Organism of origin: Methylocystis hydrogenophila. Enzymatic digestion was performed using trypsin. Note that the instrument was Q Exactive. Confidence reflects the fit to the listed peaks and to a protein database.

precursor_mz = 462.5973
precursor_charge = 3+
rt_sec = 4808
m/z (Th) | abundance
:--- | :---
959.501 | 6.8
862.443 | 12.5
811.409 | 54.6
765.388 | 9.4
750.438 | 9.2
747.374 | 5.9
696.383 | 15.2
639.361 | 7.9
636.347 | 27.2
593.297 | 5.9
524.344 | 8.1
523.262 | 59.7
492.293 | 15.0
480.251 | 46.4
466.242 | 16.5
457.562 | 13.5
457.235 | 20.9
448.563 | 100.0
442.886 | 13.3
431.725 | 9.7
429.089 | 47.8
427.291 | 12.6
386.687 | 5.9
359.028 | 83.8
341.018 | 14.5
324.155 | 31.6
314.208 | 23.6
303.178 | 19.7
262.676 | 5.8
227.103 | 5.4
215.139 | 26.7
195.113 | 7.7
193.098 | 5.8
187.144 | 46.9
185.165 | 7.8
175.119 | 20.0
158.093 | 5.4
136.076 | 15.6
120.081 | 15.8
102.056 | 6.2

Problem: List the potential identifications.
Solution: TLVIPPELGYGAR, confident

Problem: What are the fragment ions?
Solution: Imm-E (102.056) | Imm-Y (136.076) | y1-NH3+ (158.093) | y1+ (175.119) | a2+ (187.144) | internal PP (195.113) | b2+ (215.139) | internal PE (227.103) | y3+ (303.178) | b3+ (314.208) | internal PPE (324.155) | b4+ (427.291) | y8++ (431.725) | y4+ (466.242) | y9++ (480.251) | y5+ (523.262) | b5+ (524.344) | y6+ (636.347) | y7-H2O+ (747.374) | b7+ (750.438) | y7+ (765.388) | y8+ (862.443) | y9+ (959.501)

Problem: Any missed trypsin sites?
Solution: It has none.